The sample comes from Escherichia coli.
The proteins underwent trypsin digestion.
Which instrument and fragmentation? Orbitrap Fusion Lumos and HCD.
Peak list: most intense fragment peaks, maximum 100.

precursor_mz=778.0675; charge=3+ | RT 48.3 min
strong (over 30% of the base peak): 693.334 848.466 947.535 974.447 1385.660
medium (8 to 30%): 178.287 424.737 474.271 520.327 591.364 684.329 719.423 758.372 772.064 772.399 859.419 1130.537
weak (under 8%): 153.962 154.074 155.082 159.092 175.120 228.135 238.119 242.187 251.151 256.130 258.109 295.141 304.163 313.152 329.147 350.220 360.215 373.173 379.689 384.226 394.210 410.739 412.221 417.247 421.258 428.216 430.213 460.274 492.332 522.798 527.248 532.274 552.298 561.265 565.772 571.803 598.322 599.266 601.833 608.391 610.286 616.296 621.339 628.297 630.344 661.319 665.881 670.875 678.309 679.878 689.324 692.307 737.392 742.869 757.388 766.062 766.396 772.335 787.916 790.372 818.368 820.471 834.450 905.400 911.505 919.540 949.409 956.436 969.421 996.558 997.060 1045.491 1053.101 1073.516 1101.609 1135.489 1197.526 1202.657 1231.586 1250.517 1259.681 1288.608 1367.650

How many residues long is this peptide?
It contains 22 residues.

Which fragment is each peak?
{"y(1) +R": 175.120, "y(2) +E": 304.163, "y(3) +L": 417.247, "y(4) +D": 532.274, "y(5) +E": 661.319, "y(6) +P": 758.372, "y(6) 2+": 379.689, "y(7) +T": 859.419, "y(7) 2+": 430.213, "y(8) +D": 974.447, "y(9) +V": 1073.516, "y(10) +G": 1130.537, "y(10) 2+": 565.772, "y(11) +T": 1231.586, "y(11) 2+": 616.296, "y(12) +G": 1288.608, "y(13) +P": 1385.660, "y(13) 2+": 693.334, "y(14) 2+ +V": 742.869, "b(2) +IH": 251.151, "b(3) +V": 350.220, "b(4) +A": 421.258, "b(5) +V": 520.327, "b(6) +A": 591.364, "b(7) +Q": 719.423, "b(7) 2+": 360.215, "b(8) +E": 848.466, "b(8) 2+": 424.737, "b(9) +V": 947.535, "b(9) 2+": 474.271, "b(10) 2+ +P": 522.798, "b(11) +G": 1101.609, "b(12) +T": 1202.657, "b(12) 2+": 601.833, "b(13) +G": 1259.681, "b(13) 2+": 630.344, "b(14) 2+ +V": 679.878, "b(15) 2+ +D": 737.392, "b(16) 2+ +T": 787.916, "y(8)-H2O": 956.436, "y(13)-H2O": 1367.650, "y(13)-H2O 2+": 684.329, "b(13)-H2O 2+": 621.339, "b(14)-H2O 2+": 670.875, "a(5)": 492.332, "a(8)": 820.471, "a(9)": 919.540, "parent-H2O 3+": 772.064, "parent-NH3 3+": 772.399, "int PG": 155.082, "int PGT-H2O": 238.119, "int PGT": 256.130, "int QE": 258.109, "int PGTG": 313.152, "int AQE": 329.147, "int TGVD": 373.173, "int PGTGV": 412.221, "int VAQE": 428.216, "int PGTGVD": 527.248}

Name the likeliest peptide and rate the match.
IHVAVAQEVPGTGVDTPEDLER [very high]
Probably co-isolated: IGEVHDGAATMDWMEQEQER/3 at m/z 778.01, with y(4) 561.265, y(5) 689.324, y(6) 818.368, y(7) 949.409, y(8) 1135.489, b(12) 1197.526, y(9) 1250.517